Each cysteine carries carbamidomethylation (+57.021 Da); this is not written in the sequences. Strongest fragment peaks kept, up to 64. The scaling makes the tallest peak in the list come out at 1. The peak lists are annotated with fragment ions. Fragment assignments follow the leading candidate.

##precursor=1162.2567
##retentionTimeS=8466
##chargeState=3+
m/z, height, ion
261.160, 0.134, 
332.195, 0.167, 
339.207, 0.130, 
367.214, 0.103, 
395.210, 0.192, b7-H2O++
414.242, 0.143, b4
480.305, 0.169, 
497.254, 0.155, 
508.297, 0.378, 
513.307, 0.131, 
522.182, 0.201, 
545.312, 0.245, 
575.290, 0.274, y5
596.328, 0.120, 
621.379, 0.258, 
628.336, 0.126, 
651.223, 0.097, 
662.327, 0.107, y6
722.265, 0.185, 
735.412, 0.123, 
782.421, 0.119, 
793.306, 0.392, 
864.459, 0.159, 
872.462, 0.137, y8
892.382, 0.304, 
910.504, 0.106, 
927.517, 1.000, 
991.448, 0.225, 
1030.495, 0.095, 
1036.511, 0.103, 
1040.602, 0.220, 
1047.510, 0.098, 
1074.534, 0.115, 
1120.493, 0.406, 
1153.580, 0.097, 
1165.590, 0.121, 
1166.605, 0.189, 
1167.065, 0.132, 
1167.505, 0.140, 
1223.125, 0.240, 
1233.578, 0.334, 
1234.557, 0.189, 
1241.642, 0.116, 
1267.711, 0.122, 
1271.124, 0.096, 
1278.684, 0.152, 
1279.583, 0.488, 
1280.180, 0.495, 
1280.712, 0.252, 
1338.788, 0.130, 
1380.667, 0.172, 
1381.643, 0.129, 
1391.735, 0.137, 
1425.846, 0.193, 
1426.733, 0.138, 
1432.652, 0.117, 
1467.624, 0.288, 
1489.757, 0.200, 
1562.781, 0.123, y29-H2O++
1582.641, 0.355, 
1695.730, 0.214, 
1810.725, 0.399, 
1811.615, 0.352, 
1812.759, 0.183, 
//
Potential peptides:
1) QTIAHQQQQLTNLQMAAVTMGFGDPLSPLQSM [0.60]

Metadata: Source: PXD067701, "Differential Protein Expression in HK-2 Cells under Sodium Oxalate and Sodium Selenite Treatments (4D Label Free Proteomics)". The sample derives from Homo sapiens. Urea lysis, FASP trypsin digestion; nanoLC (EASY nLC 1200, 30 cm C18, 150 min gradient) on Q Exactive HF-X, data-dependent acquisition, HCD top 60. Sample conditions: strain: HK-2; material: cells. Enzyme: trypsin. Which fragmentation method? HCD.